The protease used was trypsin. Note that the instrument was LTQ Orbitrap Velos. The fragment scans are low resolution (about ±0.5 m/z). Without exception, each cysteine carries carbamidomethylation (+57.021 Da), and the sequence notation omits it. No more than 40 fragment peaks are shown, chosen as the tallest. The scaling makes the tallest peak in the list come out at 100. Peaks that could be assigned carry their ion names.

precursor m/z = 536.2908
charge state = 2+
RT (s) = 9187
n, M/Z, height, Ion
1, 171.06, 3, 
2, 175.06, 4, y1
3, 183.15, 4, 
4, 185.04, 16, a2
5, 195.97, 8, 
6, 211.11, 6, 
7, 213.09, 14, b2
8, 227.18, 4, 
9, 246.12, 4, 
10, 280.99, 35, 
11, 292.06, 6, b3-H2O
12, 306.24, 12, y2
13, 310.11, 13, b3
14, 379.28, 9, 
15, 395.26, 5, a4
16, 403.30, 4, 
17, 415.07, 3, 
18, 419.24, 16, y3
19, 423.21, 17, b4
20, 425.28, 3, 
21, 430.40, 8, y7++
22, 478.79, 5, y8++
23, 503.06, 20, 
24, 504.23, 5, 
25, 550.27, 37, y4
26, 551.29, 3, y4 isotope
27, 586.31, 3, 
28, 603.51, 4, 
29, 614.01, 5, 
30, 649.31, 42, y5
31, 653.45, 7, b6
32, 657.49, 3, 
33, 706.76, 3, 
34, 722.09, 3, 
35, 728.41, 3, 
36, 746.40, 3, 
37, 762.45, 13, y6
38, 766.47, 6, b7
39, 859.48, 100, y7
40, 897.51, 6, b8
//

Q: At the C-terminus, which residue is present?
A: Arginine, written R.

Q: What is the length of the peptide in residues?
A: Its length is 9 residues.

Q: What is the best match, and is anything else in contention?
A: DPPLVMLMR (secure, 99%)

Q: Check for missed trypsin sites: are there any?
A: There are none.

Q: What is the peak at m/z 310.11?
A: m/z 310.11 = b3; the first 3 residues (DPP), charge 1+.

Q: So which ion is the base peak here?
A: The peak at m/z 859.48 comes from y7, that is, the last 7 residues (PLVMLMR), charge 1+.